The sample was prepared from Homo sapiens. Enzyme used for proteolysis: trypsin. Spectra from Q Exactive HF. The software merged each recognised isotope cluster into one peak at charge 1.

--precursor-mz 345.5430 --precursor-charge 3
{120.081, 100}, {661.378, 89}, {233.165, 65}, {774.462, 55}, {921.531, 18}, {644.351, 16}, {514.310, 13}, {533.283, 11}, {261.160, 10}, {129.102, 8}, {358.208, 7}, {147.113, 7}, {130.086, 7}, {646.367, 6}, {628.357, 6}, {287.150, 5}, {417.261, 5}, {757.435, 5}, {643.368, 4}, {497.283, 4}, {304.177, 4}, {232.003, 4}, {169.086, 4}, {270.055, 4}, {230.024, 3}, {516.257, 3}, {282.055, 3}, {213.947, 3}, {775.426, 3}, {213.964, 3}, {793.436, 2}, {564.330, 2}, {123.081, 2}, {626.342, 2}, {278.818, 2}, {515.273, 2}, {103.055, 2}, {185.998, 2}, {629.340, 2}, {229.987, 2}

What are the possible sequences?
{"LFIFRNPK": 0.99}

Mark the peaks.
147.113 → y1
358.208 → y3
514.310 → y4
661.378 → y5
774.462 → y6
921.531 → y7
261.160 → b2
129.102 → y1-H2O
130.086 → y1-NH3
497.283 → y4-NH3
644.351 → y5-NH3
757.435 → y6-NH3
233.165 → a2
304.177 → int. FR
417.261 → int. IFR
515.273 → int. FRNP
564.330 → int. FIFR
120.081 → imm F